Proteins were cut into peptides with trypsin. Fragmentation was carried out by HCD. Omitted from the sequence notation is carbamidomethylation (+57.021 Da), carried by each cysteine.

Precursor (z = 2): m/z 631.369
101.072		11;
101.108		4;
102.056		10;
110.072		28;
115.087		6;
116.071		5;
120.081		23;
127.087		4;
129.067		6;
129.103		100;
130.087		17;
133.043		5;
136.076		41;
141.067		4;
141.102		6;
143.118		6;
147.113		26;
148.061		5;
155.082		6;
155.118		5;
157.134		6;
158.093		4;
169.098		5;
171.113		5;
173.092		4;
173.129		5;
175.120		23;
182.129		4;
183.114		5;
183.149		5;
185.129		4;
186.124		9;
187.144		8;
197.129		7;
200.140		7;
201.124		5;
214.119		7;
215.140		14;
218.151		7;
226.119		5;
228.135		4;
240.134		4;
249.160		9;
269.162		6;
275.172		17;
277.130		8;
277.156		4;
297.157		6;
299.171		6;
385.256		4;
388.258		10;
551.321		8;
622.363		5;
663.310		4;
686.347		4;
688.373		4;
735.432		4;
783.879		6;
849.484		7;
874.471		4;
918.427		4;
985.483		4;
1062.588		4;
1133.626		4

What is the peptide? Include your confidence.
KANVNLAYLGAK [0.99]

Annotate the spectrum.
y1 +K = 147.113, y2 +A = 218.151, y3 +G = 275.172, y4 +L = 388.258, y5 +Y = 551.321, y6 +A = 622.363, y7 +L = 735.432, y8 +N = 849.484, y10 +NV = 1062.588, y11 +A = 1133.626, b2 +KA = 200.140, b8 = 874.471, y1-18 = 129.103, y1-17 = 130.087, y2-17 = 201.124, b2-18 = 182.129, b2-17 = 183.114, b3-17 = 297.157, a1 = 101.108, internal NLA = 299.171, imm Y = 136.076

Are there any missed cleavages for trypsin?
1 skipped, after K1.

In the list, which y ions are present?
y1, y2, y3, y4, y5, y6, y7, y8, y10 and y11.

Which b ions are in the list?
b2 and b8.

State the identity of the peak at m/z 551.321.
The signal at m/z 551.321 is annotated y5: the last 5 residues (YLGAK), charge 1+.